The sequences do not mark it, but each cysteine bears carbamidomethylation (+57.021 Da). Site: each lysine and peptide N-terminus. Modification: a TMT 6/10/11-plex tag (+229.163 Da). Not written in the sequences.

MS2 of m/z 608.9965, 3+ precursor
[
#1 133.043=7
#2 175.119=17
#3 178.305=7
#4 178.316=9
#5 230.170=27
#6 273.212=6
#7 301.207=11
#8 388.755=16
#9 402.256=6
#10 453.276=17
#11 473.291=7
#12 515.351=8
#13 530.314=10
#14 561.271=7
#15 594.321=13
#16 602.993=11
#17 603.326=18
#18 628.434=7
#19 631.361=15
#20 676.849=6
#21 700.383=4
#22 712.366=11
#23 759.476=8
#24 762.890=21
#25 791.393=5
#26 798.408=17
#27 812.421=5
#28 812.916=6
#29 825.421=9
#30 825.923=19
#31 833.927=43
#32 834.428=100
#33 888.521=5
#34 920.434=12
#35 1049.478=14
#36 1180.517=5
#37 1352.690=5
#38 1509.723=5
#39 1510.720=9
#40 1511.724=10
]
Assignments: 175.12 -> y1; 388.76 -> y4 2+; 453.28 -> y5 2+; 1352.69 -> y9; 676.85 -> y9 2+; 712.37 -> y10 2+; 762.89 -> y11 2+; 301.21 -> b1; 402.26 -> b2; 473.29 -> b3; 530.31 -> b4; 631.36 -> b5; 791.39 -> b6; 920.43 -> b7; 1049.48 -> b8; 1180.52 -> b9; 515.35 -> y2-NH3; 628.43 -> y3-NH3; 759.48 -> y4-NH3; 888.52 -> y5-NH3; 273.21 -> a1; 602.99 -> precursor-H2O 3+; 603.33 -> precursor-NH3 3+; 133.04 -> imm C(cam); 230.17 -> tag ion
Leading candidate: ATAGTCEEMIKR
Assignment confidence: low, 50%
Also possible: ATAGTCEEMLKR - low, 50%
Leucine and isoleucine cannot be told apart here.
Precursor neutral mass: 1823.968 Da

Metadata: Species sampled: Arabidopsis thaliana. enzyme=trypsin. Spectra from Orbitrap Fusion Lumos, fragmentation method HCD.